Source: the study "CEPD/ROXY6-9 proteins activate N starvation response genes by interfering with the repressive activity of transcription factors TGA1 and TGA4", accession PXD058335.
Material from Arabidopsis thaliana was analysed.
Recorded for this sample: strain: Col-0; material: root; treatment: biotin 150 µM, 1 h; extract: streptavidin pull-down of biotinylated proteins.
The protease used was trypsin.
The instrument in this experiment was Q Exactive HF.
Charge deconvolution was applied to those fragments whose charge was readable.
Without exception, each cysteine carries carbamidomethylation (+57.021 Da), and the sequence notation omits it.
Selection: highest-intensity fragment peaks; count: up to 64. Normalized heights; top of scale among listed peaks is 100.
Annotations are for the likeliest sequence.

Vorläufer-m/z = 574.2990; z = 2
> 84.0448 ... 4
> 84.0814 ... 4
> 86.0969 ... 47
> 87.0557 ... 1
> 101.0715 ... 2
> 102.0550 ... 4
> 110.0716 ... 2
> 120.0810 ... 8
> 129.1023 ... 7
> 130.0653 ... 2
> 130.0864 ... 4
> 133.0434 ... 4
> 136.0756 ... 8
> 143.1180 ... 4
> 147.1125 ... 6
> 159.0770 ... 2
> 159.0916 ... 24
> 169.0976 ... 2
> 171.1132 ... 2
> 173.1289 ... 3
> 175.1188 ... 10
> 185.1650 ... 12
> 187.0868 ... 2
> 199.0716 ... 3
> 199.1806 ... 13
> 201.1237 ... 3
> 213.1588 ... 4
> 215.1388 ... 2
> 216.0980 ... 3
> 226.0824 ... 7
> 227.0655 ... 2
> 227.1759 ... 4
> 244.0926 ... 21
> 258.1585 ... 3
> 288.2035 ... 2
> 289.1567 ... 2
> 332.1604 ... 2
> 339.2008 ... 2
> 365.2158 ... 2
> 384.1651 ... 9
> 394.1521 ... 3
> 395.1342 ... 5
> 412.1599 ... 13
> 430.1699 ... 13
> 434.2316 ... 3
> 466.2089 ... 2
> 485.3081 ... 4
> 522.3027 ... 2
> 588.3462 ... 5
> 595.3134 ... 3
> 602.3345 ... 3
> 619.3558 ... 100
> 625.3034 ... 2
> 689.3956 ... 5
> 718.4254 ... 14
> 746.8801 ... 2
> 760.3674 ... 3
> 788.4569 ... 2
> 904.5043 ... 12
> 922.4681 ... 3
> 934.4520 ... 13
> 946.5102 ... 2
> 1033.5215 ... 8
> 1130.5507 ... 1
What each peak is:
- 175.12: y1
- 288.20: y2
- 522.30: y4
- 619.36: y5
- 718.43: y6
- 904.50: y7
- 244.09: b2
- 430.17: b3
- 602.33: y5-NH3
- 226.08: b2-H2O
- 227.07: b2-NH3
- 412.16: b3-H2O
- 102.06: a1
- 216.10: a2
- 169.10: int. PA
- 332.16: int. PAY
- 84.04: E-H2O immonium
- 86.10: L/I immonium
- 87.06: N immonium
- 136.08: Y immonium
- 159.09: W immonium
Best candidate: ENWVPAYLR [very strong]
Molecular formula: C54H78N14O14 | Intensity explained: 63% | Backbone bonds with an ion: 6 of 8 | Order taken from the database: E1-N2, A6-Y7